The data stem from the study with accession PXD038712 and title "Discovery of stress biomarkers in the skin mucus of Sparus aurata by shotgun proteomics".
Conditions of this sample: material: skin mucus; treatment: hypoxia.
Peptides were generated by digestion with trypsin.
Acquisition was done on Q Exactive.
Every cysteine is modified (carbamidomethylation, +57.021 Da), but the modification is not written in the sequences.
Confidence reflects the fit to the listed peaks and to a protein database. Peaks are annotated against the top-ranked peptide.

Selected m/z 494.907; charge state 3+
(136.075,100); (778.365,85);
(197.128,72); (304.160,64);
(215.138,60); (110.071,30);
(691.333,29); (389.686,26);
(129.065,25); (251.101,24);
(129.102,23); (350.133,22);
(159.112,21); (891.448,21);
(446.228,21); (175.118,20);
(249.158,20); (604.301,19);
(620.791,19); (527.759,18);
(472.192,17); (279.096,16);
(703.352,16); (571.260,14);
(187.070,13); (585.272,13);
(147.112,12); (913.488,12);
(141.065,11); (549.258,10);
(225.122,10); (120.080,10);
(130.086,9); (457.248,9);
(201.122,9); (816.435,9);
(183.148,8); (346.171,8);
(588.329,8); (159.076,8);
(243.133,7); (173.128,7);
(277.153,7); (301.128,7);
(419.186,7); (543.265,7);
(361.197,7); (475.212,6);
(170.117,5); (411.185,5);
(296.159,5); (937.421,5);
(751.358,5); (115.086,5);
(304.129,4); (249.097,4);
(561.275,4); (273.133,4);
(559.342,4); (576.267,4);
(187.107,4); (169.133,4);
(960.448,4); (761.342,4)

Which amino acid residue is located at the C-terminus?
Arginine (R).

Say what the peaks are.
y1 = 175.12, y2 = 304.16, y3 = 419.19, y5 = 604.30, y6 = 691.33, y6(2+) = 346.17, y7 = 778.37, y7(2+) = 389.69, y8 = 891.45, y8(2+) = 446.23, y9(2+) = 527.76, y10(2+) = 585.27, y11(2+) = 620.79, b2 = 243.13, y7-17 = 761.34, y10-18(2+) = 576.27, b2-18 = 225.12, b3-18 = 296.16, b4-18 = 411.19, a2 = 215.14, int. AD-28 = 159.08, int. LS-28 = 173.13, int. AD = 187.07, int. LS = 201.12, int. YL-28 = 249.16, int. DY-28 = 251.10, int. YL = 277.15, int. DY = 279.10, int. ADY = 350.13, immonium Y = 136.08

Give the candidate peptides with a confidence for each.
EIADYLSSGKDER (0.99)

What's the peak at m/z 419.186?
That's y3 at m/z 419.186, in other words the last 3 residues (DER), charge 1+.

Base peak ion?
You are looking at immonium Y at m/z 136.075, which corresponds to the immonium ion of tyrosine.

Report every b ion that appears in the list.
b2.